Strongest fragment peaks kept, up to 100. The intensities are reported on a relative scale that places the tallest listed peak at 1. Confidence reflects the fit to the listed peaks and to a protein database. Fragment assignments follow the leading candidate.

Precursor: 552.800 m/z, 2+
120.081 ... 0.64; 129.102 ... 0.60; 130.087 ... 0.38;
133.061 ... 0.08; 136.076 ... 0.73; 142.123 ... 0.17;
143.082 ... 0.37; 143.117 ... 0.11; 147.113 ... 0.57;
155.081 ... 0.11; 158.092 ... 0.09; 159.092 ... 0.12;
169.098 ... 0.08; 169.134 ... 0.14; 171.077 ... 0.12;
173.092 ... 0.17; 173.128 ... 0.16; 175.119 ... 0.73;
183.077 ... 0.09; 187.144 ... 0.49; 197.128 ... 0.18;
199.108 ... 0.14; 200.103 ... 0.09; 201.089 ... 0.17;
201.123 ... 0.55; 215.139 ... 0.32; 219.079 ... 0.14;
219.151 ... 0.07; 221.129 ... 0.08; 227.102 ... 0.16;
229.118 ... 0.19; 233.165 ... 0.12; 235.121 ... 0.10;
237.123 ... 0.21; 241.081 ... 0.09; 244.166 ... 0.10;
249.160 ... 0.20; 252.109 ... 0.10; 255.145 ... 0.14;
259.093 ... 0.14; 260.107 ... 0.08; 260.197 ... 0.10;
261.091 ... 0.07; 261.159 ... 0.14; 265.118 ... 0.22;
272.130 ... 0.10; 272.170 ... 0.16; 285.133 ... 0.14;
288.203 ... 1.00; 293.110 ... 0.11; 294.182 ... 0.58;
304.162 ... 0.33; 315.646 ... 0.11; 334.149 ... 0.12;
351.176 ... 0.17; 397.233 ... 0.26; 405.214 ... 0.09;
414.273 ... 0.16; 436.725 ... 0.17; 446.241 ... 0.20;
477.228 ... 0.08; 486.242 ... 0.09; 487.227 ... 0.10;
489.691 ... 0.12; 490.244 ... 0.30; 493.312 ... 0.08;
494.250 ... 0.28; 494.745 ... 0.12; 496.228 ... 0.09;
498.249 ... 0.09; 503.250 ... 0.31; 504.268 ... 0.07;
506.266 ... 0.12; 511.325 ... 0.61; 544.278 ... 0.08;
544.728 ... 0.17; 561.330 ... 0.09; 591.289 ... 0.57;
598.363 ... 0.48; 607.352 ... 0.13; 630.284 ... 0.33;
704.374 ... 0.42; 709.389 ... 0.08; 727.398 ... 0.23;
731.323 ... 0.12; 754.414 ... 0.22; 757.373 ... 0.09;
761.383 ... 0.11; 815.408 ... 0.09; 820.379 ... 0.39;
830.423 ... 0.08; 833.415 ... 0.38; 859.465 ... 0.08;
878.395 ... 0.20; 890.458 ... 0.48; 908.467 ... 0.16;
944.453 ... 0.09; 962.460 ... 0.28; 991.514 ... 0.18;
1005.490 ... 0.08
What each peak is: {"147.113": "y_1 +K", "260.197": "y_2 +L", "414.273": "y_4 +PG", "511.325": "y_5 +P", "598.363": "y_6 +S", "727.398": "y_7 +E", "890.458": "y_8 +Y", "991.514": "y_9 +T", "215.139": "b_2 +IT", "129.102": "y_1-H2O", "130.087": "y_1-NH3", "709.389": "y_7-H2O", "436.725": "y_8-H2O 2+", "197.128": "b_2-H2O", "187.144": "a_2", "136.076": "imm. Y"}
Peptide: ITYESPPGLK (confidence 99%)
Mods: none; Chemical formula: C51H81N11O16; Monoisotopic mass: 1103.5863 Da; Order taken from the database: P7-G8
Apparently also in the isolation window: AAEELTWER, 2+, precursor 552.77. Ions: b_2 143.082, y_1 175.119, y_2 304.162, y_3 490.244, y_4 591.289, y_5 704.374, y_6 833.415, y_7 962.460

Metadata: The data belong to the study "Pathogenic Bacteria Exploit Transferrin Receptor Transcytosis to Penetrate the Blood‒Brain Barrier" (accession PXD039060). Species: Homo sapiens. The sample: strain: HBMEC (human brain microvascular endothelial cells). The digesting enzyme was trypsin. Spectra were acquired by HCD fragmentation; the instrument was Q Exactive HF.